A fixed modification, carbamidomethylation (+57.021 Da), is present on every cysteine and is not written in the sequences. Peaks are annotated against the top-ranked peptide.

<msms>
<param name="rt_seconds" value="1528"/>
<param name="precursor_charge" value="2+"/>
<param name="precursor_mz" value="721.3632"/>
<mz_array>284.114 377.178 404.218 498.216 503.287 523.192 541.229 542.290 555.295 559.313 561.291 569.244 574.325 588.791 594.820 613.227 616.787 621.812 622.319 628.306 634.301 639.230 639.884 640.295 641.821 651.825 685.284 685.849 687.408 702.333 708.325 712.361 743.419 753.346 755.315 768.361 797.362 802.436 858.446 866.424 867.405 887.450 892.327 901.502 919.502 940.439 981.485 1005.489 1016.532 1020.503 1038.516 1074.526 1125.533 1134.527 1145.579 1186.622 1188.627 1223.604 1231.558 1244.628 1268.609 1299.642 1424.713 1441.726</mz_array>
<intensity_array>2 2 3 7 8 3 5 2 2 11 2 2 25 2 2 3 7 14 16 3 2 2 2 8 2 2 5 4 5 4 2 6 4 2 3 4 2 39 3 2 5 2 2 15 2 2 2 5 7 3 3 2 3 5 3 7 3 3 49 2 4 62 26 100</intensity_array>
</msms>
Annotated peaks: 404.218 -> y4+; 503.287 -> y5+ +V; 574.325 -> y6+ +A; 687.408 -> y7+ +I; 802.436 -> y8+ +D; 901.502 -> y9+ +V; 1016.532 -> y10+ +D; 1145.579 -> y11+ +E; 621.812 -> y12++ +P; 1299.642 -> y13+ +G; 685.849 -> y14++ +A; 541.229 -> b6+; 640.295 -> b7+ +V; 755.315 -> b8+ +D; 1038.516 -> b11+ +IAV; 1125.533 -> b12+ +S; 641.821 -> y13-NH3++; 1020.503 -> b11-H2O+; 712.361 -> precursor-H2O++; 1441.726 -> precursor+; 622.319 -> y12++ iso1
Rank 1: AAGPEDVDIAVSAAR [almost certain]
Modified residues: none | Calculated monoisotopic mass: 1440.7209 Da | Mass error: -6.3 ppm | Backbone bonds with an ion: 12 of 14 | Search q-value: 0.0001 | Protein match: aldehyde dehydrogenase (NAD(+)) (PDIGIT_LOCUS9962, A0A9W4UIK8) | Organism: Periconia digitata | Precursor neutral mass: 1440.712 Da | Cleavage: one end was not made by the enzyme

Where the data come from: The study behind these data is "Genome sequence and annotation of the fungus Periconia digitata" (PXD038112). Sampled organism(s): Periconia digitata. Sample details: strain: Y3 (CNCM I-4278); material: mycelium. The proteins underwent trypsin digestion. Mass spectrometer: timsTOF Pro.